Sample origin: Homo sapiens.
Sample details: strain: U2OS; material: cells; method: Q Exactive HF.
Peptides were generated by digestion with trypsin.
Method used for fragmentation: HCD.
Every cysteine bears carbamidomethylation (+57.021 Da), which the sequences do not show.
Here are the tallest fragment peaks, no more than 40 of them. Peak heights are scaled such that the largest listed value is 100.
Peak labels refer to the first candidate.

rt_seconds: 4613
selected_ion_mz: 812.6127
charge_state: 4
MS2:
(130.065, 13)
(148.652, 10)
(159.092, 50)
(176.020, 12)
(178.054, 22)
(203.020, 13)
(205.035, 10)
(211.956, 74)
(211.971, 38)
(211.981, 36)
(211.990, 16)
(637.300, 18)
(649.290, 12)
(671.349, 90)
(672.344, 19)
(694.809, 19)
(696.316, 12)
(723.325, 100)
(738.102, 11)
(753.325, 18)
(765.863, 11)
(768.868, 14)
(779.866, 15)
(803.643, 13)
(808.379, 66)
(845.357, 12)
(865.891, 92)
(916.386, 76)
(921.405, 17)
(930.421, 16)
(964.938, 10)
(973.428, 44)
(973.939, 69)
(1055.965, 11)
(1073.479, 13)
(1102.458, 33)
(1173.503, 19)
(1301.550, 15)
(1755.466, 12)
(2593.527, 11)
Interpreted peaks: y7 at 671.349 | y13 2+ at 637.300 | y15 2+ at 723.325 | y16 2+ at 779.866 | y17 2+ at 808.379 | y18 2+ at 865.891 | y19 2+ at 930.421 | y20 2+ at 973.939 | y22 2+ at 1073.479 | b6 at 753.325 | b7 at 916.386 | b8 at 1102.458 | b9 at 1173.503 | b10 at 1301.550 | b11 2+ at 694.809 | b14 2+ at 845.357 | y20-H2O 2+ at 964.938 | b16-H2O 2+ at 921.405 | immonium W at 159.092
Leading candidate: KYQSDMYWAQSQ(+0.98)DGLGDSAYGSHPGPASSR
Reliability: 45%
Could also be: KYQSDMYWAQSQDGLGDSAYGSHPGPASSR selected as M+1 (prob. 45%)
The 1 Da shift has two readings: isotope or deamidation.
Protein: Prickle-like protein 1 (PRICKLE1, Q96MT3); Species: Homo sapiens; Measured neutral mass: 3246.422 Da